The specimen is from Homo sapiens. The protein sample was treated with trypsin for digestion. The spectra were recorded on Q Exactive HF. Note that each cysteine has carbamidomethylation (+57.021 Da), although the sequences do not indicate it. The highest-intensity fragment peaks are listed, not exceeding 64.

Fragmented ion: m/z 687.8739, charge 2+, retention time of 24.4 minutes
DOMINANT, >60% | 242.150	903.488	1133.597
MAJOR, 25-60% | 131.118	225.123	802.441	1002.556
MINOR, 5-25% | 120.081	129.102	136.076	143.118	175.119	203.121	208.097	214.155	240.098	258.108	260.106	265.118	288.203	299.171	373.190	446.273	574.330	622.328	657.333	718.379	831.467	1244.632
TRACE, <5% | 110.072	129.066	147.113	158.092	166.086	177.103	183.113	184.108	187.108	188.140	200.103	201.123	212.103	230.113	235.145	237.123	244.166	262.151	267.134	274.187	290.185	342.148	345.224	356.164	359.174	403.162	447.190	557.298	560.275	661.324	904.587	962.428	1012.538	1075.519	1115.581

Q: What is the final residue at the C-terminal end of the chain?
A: R, that is, arginine.

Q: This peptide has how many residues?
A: 12 residues.

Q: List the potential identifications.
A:
1) IQMVTDIQTAVR, probability 99%

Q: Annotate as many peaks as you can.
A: y1-NH3 (158.092) | y1 (175.119) | int VT-H2O (183.113) | int VT (201.123) | int QT-H2O (212.103) | a2 (214.155) | b2-NH3 (225.123) | int QT (230.113) | b2 (242.150) | int QM (260.106) | y2 (274.187) | y3 (345.224) | b3-NH3 (356.164) | int QMV (359.174) | b3 (373.190) | y4 (446.273) | int MVTD (447.190) | y5-NH3 (557.298) | y5 (574.330) | y11-H2O(2+) (622.328) | y7 (802.441) | y8 (903.488) | y9 (1002.556) | y10-H2O (1115.581) | y10 (1133.597) | y11-NH3 (1244.632)

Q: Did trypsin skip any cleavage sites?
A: None present.